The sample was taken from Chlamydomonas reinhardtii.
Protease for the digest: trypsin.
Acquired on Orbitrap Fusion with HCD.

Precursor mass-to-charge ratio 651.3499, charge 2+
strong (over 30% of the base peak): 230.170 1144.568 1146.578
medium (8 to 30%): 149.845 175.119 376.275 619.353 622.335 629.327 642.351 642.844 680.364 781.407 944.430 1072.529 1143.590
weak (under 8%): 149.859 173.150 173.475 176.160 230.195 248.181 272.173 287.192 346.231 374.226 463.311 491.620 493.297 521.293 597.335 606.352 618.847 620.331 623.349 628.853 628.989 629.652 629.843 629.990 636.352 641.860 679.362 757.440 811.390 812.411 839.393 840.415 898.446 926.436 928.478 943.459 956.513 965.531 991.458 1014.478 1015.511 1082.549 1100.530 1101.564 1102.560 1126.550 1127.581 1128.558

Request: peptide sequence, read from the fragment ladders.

The precursor has m/z 651.3499 and charge 2+, which gives a neutral mass of 1300.685 Da.

Reading from the C-terminal end, the y series starts at water plus a proton (19.018):
y1 376.275: +357.257 = K(+229.16)
y2 463.311: +87.036 = S
y3 623.349: +160.038 = C(+57.02)
y4 680.364: +57.015 = G
y5 781.407: +101.043 = T
y6 928.478: +147.071 = F
y7 1015.511: +87.033 = S
Delta mass, final y ion to intact peptide (MH+): 286.18 = G with the terminal +229.16

With a proton (1.007) as the starting point, the b ladder from the N-terminus reads:
b1 287.192: +286.185 = G with the terminal +229.16
b2 374.226: +87.034 = S
b3 521.293: +147.067 = F
b4 622.335: +101.042 = T
b5 679.362: +57.027 = G
b6 839.393: +160.031 = C(+57.02)
b7 926.436: +87.043 = S
Step from the last b ion to MH+ less water: 357.25 = K(+229.16)

The match is the peptide [TMT6plex]-GSFTGC[Carbamidomethyl]SK[TMT6plex]. Its calculated mass is 1300.685 Da.

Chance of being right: 99%
Peak annotations: 230.17 (whole tag); 287.19 (b1); 346.23 (a2); 374.23 (b2); 376.28 (y1); 463.31 (y2); 493.30 (a3); 521.29 (b3); 622.34 (b4); 623.35 (y3); 642.35 (parent-H2O²⁺); 642.84 (parent-NH3²⁺); 679.36 (b5); 680.36 (y4); 781.41 (y5); 839.39 (b6); 926.44 (b7); 928.48 (y6); 1015.51 (y7)